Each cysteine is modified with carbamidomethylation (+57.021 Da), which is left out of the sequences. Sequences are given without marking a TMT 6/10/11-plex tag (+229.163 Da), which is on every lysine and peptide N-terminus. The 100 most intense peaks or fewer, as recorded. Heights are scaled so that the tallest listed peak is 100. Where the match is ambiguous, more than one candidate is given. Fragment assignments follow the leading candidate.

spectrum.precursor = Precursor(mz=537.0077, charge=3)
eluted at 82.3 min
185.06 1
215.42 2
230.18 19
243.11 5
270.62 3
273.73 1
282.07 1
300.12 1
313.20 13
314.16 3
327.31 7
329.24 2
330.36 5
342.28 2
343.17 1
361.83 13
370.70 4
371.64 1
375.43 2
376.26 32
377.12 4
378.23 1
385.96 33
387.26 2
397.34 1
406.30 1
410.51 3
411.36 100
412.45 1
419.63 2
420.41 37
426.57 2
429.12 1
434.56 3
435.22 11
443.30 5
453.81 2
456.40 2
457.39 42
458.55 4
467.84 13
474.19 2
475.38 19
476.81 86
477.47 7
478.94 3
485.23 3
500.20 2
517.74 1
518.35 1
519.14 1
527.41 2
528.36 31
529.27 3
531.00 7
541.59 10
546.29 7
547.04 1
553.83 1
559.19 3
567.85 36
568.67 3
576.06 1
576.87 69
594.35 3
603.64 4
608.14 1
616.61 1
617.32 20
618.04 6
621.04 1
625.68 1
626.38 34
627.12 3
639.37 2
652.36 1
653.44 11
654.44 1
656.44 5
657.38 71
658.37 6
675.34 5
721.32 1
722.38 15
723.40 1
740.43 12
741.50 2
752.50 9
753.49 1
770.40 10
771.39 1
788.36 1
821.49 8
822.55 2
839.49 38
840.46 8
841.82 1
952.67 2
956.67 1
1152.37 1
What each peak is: [(376.26, "y1 +K"), (475.38, "y2 +V"), (546.29, "y3 +A"), (657.38, "y4 +E[Dehydrated]"), (770.40, "y5 +L"), (385.96, "y5++"), (435.22, "y6++ +V"), (478.94, "y7++ +S"), (329.24, "b1 +V"), (443.30, "b2 +N"), (653.44, "b4 +PL"), (740.43, "b5 +S"), (370.70, "b5++"), (839.49, "b6 +V"), (420.41, "b6++"), (476.81, "b7++ +L"), (567.85, "b9++ +E[Dehydrated]A"), (617.32, "b10++ +V"), (457.39, "y2-H2O"), (528.36, "y3-H2O"), (639.37, "y4-H2O"), (752.50, "y5-H2O"), (722.38, "b5-H2O"), (361.83, "b5-H2O++"), (821.49, "b6-H2O"), (411.36, "b6-H2O++"), (467.84, "b7-H2O++"), (377.12, "y1 M+1"), (458.55, "y2-H2O M+1"), (529.27, "y3-H2O M+1"), (654.44, "b4 M+1"), (658.37, "y4 M+1"), (723.40, "b5-H2O M+1"), (741.50, "b5 M+1"), (753.49, "y5-H2O M+1"), (771.39, "y5 M+1"), (822.55, "b6-H2O M+1"), (840.46, "b6 M+1")]
Proposed sequence: VNPLSVLE[Dehydrated]AVK [favoured]
Precursor neutral mass: 1608.001 Da

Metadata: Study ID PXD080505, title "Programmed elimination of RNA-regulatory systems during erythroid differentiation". Species in the dataset: Homo sapiens and Mus musculus. Sample details: material: sorted blood reticulocytes; method: TMT multiplexed, SPS-MS3 with FAIMS; fraction: BPRP fraction 07. Proteins were digested with trypsin. The spectra were recorded with CID fragmentation. Fragments were measured at unit resolution, so match them within 0.5 m/z.